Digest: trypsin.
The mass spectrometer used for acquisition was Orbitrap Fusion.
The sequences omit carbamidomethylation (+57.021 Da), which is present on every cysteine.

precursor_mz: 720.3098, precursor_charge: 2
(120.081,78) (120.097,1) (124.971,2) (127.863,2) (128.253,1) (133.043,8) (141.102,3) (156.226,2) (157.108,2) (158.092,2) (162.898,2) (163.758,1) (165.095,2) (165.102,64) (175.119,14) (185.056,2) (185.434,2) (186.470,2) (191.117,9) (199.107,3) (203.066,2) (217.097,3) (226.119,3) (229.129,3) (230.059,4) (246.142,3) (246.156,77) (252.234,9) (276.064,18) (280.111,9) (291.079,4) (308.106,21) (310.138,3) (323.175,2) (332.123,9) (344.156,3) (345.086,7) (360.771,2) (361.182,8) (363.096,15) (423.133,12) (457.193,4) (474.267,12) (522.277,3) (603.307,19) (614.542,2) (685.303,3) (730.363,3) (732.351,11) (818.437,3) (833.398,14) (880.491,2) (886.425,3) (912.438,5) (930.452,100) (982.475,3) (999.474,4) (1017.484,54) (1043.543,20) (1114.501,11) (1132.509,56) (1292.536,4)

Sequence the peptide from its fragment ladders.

The precursor m/z of 720.3098 at charge 2+ translates to a neutral mass of 1438.605 Da.

The y ladder begins at 19.018 (water plus a proton) and is read from the C-terminus:
y1 175.119: +156.101 = R
y2 246.156: +71.037 = A
y3 361.182: +115.026 = D
y4 474.267: +113.085 = L/I
y5 603.307: +129.040 = E
y6 732.351: +129.044 = E
y7 833.398: +101.047 = T
y8 930.452: +97.054 = P
y9 1017.484: +87.032 = S
y10 1132.509: +115.025 = D
y11 1292.536: +160.027 = C(+57.02)
Mass difference, last y ion to MH+: 147.08 = F

b series, N-terminal residue first, counted from a proton (1.007):
b2 308.106: +307.099 = perhaps C(+57.02) + F (order unknown)
b3 423.133: +115.027 = D

Answer: the peptide is FCDSPTEELDAR, with calculated mass 1438.603 Da. The ladders do not distinguish L from I.

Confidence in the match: 99%
Explained peaks: immonium F (120.08), immonium C(cam) (133.04), y1-H2O (157.11), y1-NH3 (158.09), y1 (175.12), int DS-H2O (185.06), int PT (199.11), int DS (203.07), y2-NH3 (229.13), y2 (246.16), int CD (276.06), a2 (280.11), b2 (308.11), y3-NH3 (344.16), int CDS-H2O (345.09), y3 (361.18), int CDS (363.10), b3 (423.13), int PTEE (457.19), y4 (474.27), y5 (603.31), int PTEELD (685.30), y6 (732.35), y7 (833.40), y8-H2O (912.44), y8 (930.45), y9-H2O (999.47), y9 (1017.48), y10-H2O (1114.50), y10 (1132.51), y11 (1292.54)